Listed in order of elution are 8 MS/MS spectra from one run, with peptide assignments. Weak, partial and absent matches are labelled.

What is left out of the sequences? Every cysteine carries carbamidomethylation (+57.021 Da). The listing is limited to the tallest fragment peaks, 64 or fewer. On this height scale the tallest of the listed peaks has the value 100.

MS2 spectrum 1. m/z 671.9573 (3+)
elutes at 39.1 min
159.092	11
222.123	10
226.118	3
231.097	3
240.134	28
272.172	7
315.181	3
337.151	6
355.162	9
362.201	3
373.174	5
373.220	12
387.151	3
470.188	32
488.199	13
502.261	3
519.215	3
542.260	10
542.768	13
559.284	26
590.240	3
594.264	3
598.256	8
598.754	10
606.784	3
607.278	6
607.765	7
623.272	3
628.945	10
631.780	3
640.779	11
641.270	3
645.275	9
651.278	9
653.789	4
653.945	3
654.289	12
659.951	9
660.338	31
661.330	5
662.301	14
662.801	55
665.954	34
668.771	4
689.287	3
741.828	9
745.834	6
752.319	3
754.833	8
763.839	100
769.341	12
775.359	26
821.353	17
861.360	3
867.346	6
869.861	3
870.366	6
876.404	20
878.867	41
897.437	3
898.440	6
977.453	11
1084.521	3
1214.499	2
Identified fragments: -
ID: not identified

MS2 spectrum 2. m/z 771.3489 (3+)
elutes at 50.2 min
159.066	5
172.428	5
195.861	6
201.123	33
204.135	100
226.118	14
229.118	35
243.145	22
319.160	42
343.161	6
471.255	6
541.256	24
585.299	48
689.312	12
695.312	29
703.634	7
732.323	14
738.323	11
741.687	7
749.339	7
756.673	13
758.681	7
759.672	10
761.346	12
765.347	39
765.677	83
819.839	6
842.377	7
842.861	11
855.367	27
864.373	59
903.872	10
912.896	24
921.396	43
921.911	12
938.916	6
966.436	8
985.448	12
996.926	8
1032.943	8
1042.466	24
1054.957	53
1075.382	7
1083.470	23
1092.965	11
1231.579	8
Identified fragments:
* 204.14 = y2
* 319.16 = y3
* 864.37 = y17++
* 921.40 = y18++
* 985.45 = y19++
* 1042.47 = y20++
* 695.31 = y20+++
* 738.32 = y21+++
* 229.12 = b2
* 343.16 = b3
* 471.26 = b4
* 585.30 = b5
* 1054.96 = b20++
* 1083.47 = b21++
* 855.37 = y17-H2O++
* 201.12 = a2
* 765.35 = precursor-H2O+++
* 765.68 = precursor-NH3+++
* 243.15 = internal-NK
ID: VENKNPGNSSPITSESNTVDGK + a calcium ion in place of two protons (+37.947 Da) (site open) 0.40

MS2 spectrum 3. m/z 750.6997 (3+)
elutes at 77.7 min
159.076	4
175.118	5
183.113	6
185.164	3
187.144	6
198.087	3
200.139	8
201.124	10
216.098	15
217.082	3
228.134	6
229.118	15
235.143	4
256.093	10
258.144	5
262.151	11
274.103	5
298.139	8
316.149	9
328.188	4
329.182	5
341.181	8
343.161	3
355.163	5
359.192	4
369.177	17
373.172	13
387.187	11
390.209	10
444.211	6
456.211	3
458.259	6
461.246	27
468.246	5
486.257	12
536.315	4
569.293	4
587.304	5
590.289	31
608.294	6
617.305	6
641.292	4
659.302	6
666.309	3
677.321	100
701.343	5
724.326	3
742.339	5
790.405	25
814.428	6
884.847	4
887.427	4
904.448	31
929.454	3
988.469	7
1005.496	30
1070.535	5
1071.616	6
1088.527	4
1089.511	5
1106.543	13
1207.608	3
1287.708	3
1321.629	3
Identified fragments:
* 175.12 = y1
* 262.15 = y2
* 390.21 = y3
* 461.25 = y4
* 590.29 = y5
* 677.32 = y6
* 790.41 = y7
* 904.45 = y8
* 1005.50 = y9
* 1106.54 = y10
* 1321.63 = y12
* 229.12 = b2
* 316.15 = b3
* 387.19 = b4
* 486.26 = b5
* 587.30 = b6
* 701.34 = b7
* 814.43 = b8
* 929.45 = b9
* 887.43 = y8-NH3
* 988.47 = y9-NH3
* 1088.53 = y10-H2O
* 1089.51 = y10-NH3
* 298.14 = b3-H2O
* 369.18 = b4-H2O
* 468.25 = b5-H2O
* 569.29 = b6-H2O
* 201.12 = a2
* 359.19 = a4
* 458.26 = a5
* 159.08 = internal-SA
* 198.09 = internal-TN-H2O
* 200.14 = internal-NL-CO
* 216.10 = internal-TN
* 217.08 = internal-SE
* 228.13 = internal-NL
* 256.09 = internal-DSA-H2O
* 258.14 = internal-SAV
* 274.10 = internal-DSA
* 329.18 = internal-TNL
* 343.16 = internal-NLN[Deamidated]
* 373.17 = internal-DSAV
* 444.21 = internal-TNLN[Deamidated]
ID: LDSAVTNLN[Deamidated]NTTTNLSEAQSR 0.95
Modified residues: deamidation on N9 | Organism: Escherichia coli

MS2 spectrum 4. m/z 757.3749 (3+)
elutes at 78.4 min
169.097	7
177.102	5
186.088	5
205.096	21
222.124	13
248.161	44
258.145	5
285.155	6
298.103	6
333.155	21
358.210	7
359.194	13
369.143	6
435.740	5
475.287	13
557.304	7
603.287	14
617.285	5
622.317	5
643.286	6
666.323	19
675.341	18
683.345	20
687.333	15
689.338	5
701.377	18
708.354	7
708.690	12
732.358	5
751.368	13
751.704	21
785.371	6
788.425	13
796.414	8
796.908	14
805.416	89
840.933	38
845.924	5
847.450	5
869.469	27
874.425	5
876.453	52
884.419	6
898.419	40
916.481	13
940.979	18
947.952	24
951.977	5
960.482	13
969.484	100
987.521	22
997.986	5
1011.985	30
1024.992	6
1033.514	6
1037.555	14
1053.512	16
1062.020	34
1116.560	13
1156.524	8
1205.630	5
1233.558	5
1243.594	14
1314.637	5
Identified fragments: -
ID: no peptide assigned

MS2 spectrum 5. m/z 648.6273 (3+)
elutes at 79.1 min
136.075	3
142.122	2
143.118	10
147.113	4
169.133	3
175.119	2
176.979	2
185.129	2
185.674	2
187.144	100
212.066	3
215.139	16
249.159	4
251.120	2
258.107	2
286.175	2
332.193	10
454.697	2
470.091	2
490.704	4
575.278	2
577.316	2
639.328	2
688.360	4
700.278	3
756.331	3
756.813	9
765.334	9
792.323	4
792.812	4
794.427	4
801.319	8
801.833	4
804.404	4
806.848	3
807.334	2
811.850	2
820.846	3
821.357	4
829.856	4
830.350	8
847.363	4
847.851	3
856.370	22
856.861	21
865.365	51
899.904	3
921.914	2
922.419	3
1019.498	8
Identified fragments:
* 147.11 = y1
* 332.19 = y3
* 575.28 = y5
* 688.36 = y6
* 765.33 = y13++
* 829.86 = y14++
* 865.37 = y15++
* 921.91 = y16++
* 215.14 = b2
* 286.18 = b3
* 756.33 = y13-H2O++
* 756.81 = y13-NH3++
* 820.85 = y14-H2O++
* 856.37 = y15-H2O++
* 856.86 = y15-NH3++
* 187.14 = a2
* 185.13 = internal-LA
* 258.11 = internal-AEG
* 922.42 = y16++ M+1
ID: TLAEGQNVEFEIQDGQK and a calcium ion in place of two protons (+37.947 Da), position not fixed by the fragments 0.90
Organism: Escherichia coli

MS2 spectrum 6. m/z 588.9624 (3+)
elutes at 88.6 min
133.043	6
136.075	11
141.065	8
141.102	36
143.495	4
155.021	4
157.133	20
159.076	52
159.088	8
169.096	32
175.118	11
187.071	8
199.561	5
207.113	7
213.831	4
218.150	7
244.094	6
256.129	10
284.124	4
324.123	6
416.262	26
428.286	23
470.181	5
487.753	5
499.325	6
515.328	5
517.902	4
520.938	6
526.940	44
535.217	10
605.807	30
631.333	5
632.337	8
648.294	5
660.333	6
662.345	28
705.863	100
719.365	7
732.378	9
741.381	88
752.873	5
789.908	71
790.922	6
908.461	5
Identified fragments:
* 175.12 = y1
* 416.26 = y3
* 605.81 = y10++
* 662.35 = y11++
* 705.86 = y12++
* 789.91 = y14++
* 526.94 = y14+++
* 187.07 = b2
* 284.12 = b3
* 741.38 = b8
* 732.38 = y13-H2O++
* 159.08 = a2
* 256.13 = a3
* 141.10 = internal-AP-CO
* 169.10 = internal-AP
ID: DAPASISVITQEDLQR, carrying a sodium ion in place of a proton (+21.982 Da) at an undetermined site 0.90
Organism: Escherichia coli

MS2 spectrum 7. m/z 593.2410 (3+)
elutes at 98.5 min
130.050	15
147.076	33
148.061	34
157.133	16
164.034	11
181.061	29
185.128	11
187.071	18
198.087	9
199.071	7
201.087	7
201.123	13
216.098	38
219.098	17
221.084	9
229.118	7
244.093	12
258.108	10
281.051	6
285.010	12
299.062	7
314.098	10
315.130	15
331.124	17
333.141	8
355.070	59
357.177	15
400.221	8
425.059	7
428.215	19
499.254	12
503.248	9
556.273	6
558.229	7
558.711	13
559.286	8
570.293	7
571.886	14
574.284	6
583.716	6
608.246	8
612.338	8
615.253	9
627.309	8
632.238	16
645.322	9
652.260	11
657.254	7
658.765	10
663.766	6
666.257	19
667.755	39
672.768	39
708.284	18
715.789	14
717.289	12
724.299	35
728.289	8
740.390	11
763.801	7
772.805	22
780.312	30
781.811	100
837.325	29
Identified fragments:
* 148.06 = y1
* 219.10 = y2
* 632.24 = y5
* 216.10 = b2
* 331.12 = b3
* 130.05 = y1-H2O
* 201.09 = y2-H2O
* 198.09 = b2-H2O
* 199.07 = b2-NH3
* 314.10 = b3-NH3
ID: SQDLASQAEESFVEAE plus a potassium ion in place of a proton (+37.956 Da), site not determined 0.40

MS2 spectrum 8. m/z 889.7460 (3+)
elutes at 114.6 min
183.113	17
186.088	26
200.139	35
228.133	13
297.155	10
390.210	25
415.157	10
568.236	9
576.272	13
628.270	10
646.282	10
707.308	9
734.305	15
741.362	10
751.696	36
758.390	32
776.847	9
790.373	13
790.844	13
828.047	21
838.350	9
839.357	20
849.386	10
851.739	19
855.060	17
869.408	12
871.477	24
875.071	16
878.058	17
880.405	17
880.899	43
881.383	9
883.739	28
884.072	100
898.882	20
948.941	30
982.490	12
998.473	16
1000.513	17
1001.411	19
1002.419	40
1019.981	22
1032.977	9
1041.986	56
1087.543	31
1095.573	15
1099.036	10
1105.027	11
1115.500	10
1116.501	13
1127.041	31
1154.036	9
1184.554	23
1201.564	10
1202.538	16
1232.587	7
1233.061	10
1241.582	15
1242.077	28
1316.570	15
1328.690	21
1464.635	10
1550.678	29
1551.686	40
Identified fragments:
* 758.39 = y6
* 871.48 = y7
* 1000.51 = y8
* 1087.54 = y9
* 1328.69 = y12
* 849.39 = y15++
* 948.94 = y17++
* 998.47 = y18++
* 1041.99 = y19++
* 1127.04 = y21++
* 1184.55 = y22++
* 1241.58 = y23++
* 186.09 = b2
* 415.16 = b4
* 741.36 = y6-NH3
* 982.49 = y8-H2O
* 1032.98 = y19-H2O++
* 1232.59 = y23-H2O++
* 1233.06 = y23-NH3++
* 568.24 = b6-NH3
* 883.74 = precursor-H2O+++
* 884.07 = precursor-NH3+++
* 200.14 = internal-IN-CO
* 228.13 = internal-IN
* 1242.08 = y23++ M+1
ID: NANDGISVAQTTEGALSEINNNLQR, carrying a calcium ion in place of two protons (+37.947 Da) at an undetermined site 0.90
Organism: Escherichia coli

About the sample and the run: Species in the dataset: Escherichia coli and Bacillus subtilis subsp. subtilis 6051-HGW. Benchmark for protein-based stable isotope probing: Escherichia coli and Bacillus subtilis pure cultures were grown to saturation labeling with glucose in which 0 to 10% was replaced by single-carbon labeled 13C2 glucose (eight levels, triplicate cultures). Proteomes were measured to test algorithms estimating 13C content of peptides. Experimental condition: strain: K12; material: cells; medium: M9 minimal medium with glucose; treatment: glucose-2-13C labeling; dose: 0% 13C2 glucose (natural abundance). Protein digestion was performed with trypsin. Measured on Q Exactive Plus (HCD).